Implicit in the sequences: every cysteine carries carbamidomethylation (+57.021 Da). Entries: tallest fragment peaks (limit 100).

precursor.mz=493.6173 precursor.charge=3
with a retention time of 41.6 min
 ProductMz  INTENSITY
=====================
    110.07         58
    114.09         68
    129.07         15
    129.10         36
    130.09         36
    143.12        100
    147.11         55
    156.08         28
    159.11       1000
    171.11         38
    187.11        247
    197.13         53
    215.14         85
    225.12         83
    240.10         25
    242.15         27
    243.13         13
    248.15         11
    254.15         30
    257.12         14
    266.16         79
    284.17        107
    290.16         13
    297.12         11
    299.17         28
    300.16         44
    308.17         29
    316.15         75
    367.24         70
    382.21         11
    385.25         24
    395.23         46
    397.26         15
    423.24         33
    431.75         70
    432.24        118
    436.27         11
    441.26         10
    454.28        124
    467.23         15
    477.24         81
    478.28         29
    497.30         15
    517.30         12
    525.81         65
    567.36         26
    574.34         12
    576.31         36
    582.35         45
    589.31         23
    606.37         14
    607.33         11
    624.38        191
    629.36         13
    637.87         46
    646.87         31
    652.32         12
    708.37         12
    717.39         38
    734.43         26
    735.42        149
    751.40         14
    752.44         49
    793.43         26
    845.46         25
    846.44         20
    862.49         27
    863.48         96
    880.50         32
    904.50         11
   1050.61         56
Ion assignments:
y1 +K 147.11
y2 +H 284.17
y3 +L 397.26
y4 +G 454.28
y5 +I 567.36
y6 +G 624.38
y7 +Q 752.44
y8 +Q 880.50
y9²⁺ +L 497.30
y10 +G 1050.61
y10²⁺ 525.81
y11²⁺ +L 582.35
y12²⁺ +E 646.87
b2 +SV 187.11
b3 +E 316.15
y1-H2O 129.10
y1-NH3 130.09
y2-H2O 266.16
y4-H2O 436.27
y7-NH3 735.42
y8-NH3 863.48
y8-NH3²⁺ 432.24
y10-NH3²⁺ 517.30
y12-H2O²⁺ 637.87
a2 159.11
int(LG-CO) 143.12
int(LG) 171.11
int(EL-CO) 215.14
int(EL-H2O) 225.12
int(LQ) 242.15
int(EL) 243.13
int(QQ) 257.12
int(GLQ) 299.17
int(ELG) 300.16
int(GLH) 308.17
imm H 110.07
First choice: SVELGLQQGIGLHK
Conf.: secure
Mods: none; Molecular formula: C65H111N19O20; Matched intensity: 77%; Backbone bonds with an ion: 12 of 13; Protein: Ataxin-1 (ATXN1, P54253); Position in protein: 66-79; Taxon: Homo sapiens; Neutral mass: 1477.830 Da; Residues whose order the peaks leave open: S1-V2

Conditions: The sample was sourced from Homo sapiens. Fragmented using HCD.